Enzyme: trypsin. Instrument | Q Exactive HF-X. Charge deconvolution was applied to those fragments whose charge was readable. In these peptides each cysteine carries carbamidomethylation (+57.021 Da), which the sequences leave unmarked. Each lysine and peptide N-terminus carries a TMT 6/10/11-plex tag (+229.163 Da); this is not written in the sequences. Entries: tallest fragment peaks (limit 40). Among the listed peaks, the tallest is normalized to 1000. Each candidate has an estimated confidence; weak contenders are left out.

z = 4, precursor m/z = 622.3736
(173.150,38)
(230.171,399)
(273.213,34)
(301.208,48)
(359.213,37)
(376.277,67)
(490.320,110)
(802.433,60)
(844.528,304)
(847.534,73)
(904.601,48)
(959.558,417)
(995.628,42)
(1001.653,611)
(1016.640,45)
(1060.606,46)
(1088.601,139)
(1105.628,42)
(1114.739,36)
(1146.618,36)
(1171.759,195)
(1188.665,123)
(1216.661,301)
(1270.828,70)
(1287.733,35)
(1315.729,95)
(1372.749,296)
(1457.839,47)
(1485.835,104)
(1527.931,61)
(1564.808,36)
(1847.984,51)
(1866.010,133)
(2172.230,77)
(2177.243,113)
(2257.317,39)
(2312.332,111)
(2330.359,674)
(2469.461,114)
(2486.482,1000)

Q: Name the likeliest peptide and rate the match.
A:
- EKQDEQVGLPGKGGK [0.99]

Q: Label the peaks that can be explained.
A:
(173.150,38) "?"
(230.171,399) "intact tag"
(273.213,34) "?"
(301.208,48) "?"
(359.213,37) "b1"
(376.277,67) "y1"
(490.320,110) "y3"
(802.433,60) "?"
(844.528,304) "b3"
(847.534,73) "?"
(904.601,48) "y5"
(959.558,417) "b4"
(995.628,42) "?"
(1001.653,611) "y6"
(1016.640,45) "?"
(1060.606,46) "a5"
(1088.601,139) "b5"
(1105.628,42) "?"
(1114.739,36) "y7"
(1146.618,36) "?"
(1171.759,195) "y8"
(1188.665,123) "a6"
(1216.661,301) "b6"
(1270.828,70) "y9"
(1287.733,35) "a7"
(1315.729,95) "b7"
(1372.749,296) "b8"
(1457.839,47) "a9"
(1485.835,104) "b9"
(1527.931,61) "y11"
(1564.808,36) "?"
(1847.984,51) "?"
(1866.010,133) "?"
(2172.230,77) "?"
(2177.243,113) "?"
(2257.317,39) "?"
(2312.332,111) "?"
(2330.359,674) "?"
(2469.461,114) "?"
(2486.482,1000) "precursor"